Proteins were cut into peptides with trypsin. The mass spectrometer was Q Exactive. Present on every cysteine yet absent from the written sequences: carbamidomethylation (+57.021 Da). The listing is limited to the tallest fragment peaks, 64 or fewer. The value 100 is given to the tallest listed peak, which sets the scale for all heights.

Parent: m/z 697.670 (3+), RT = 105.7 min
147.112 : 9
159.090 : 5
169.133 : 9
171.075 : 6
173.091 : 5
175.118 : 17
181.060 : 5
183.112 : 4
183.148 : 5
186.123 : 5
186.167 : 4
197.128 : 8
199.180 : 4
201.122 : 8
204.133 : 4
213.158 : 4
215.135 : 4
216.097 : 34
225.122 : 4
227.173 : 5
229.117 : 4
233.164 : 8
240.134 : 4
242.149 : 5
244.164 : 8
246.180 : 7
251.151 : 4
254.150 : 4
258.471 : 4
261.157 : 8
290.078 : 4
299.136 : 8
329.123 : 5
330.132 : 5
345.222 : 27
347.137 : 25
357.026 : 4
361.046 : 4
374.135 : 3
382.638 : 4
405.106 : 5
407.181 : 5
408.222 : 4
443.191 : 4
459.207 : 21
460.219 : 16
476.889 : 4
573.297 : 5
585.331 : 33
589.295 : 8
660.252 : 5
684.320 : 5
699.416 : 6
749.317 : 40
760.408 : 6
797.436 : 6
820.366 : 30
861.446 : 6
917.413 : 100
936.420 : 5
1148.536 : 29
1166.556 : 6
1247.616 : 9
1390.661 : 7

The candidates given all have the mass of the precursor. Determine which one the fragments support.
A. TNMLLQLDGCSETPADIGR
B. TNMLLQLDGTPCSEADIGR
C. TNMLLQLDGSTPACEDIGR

Select C (TNMLLQLDGSTPACEDIGR). Compare the matched b and y ions: 6 for A, 6 for B and 11 for C.

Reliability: 0.99
Peak identities: 175.12 [y1], 199.18 [LL-CO internal], 201.12 [LD-CO internal], 216.10 [b2], 227.17 [LL internal], 229.12 [LD internal], 242.15 [LQ internal], 290.08 [CE internal], 329.12 [b3-H2O], 345.22 [y3], 347.14 [b3], 405.11 [CED internal], 443.19 [b4-NH3], 459.21 [y8²⁺], 460.22 [b4], 573.30 [b5], 589.30 [y5], 749.32 [y6], 820.37 [y7], 917.41 [y8]